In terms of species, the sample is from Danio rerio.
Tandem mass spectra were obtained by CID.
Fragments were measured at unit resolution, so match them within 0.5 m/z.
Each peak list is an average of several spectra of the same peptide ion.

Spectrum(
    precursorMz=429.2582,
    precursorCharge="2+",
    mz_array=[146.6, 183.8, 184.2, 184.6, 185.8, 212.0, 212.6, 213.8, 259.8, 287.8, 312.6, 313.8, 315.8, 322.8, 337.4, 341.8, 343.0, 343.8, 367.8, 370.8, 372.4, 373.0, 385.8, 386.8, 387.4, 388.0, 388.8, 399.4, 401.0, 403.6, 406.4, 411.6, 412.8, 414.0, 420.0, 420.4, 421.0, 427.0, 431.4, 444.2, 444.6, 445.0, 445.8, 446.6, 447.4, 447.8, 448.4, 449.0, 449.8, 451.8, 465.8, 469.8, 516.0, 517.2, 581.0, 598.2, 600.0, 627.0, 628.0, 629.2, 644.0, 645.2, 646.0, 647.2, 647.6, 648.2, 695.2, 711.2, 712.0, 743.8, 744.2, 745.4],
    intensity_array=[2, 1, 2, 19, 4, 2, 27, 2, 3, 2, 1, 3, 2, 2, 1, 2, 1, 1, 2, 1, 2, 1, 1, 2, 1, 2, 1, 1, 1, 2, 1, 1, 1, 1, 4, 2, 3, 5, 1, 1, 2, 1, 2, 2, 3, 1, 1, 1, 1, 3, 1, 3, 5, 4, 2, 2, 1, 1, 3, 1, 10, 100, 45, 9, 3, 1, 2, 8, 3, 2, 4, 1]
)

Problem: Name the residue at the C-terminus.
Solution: Lysine, K.

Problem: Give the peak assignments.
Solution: 259.8 (y2) | 388.0 (y3) | 516.0 (y4) | 645.2 (y5) | 744.2 (y6) | 598.2 (b5) | 711.2 (b6) | 420.0 (parent-H2O++)

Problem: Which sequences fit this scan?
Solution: {"LVEQQIK": "95%"}

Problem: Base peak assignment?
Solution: That's y5 at m/z 645.2, in other words the last 5 residues (EQQIK), charge 1+.